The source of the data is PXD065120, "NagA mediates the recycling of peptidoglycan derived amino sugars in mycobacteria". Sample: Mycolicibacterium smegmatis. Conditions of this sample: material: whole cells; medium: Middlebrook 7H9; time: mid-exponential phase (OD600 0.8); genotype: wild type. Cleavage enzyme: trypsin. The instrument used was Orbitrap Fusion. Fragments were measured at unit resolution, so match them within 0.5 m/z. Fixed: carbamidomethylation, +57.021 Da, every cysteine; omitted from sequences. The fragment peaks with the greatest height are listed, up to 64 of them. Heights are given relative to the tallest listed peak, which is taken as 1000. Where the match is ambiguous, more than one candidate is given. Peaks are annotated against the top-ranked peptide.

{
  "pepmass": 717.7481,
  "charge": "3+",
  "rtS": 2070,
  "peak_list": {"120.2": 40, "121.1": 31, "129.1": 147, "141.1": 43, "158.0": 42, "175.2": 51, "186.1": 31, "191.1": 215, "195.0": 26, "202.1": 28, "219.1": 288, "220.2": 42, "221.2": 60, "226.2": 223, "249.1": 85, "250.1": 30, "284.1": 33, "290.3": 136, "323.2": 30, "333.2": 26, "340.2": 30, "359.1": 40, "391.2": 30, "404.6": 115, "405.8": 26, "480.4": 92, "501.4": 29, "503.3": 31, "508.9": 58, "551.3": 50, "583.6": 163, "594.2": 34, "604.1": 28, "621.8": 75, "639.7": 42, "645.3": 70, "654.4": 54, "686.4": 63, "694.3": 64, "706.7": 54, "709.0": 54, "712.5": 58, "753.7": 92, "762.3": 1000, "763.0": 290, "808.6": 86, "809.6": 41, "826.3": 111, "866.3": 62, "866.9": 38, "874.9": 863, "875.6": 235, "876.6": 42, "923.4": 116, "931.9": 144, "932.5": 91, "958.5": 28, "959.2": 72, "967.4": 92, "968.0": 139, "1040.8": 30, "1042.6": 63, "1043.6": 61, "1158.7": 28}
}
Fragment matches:
y1: 175.2
y8: 808.6
y10: 1042.6
y14++: 762.3
y16++: 874.9
y16+++: 583.6
y17++: 931.9
y18++: 967.4
y19++: 1040.8
b2: 219.1
b3: 290.3
b11++: 604.1
a2: 191.1
y15++ or b15++: 826.3
b17-H2O++ or y17-NH3++: 923.4
immonium F: 120.2
y8 iso1: 809.6
Plausible peptides:
#1 AFANPKPVQRPHPPIVIGGR | high
Modified residues: none
Mass error: -0.0 ppm
Share of listed intensity explained: 53%
Bond coverage: 9 of 19
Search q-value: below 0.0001
Measured neutral mass: 2150.222 Da
Order not shown by the fragments: P5-K6, P7-R10, P13-G19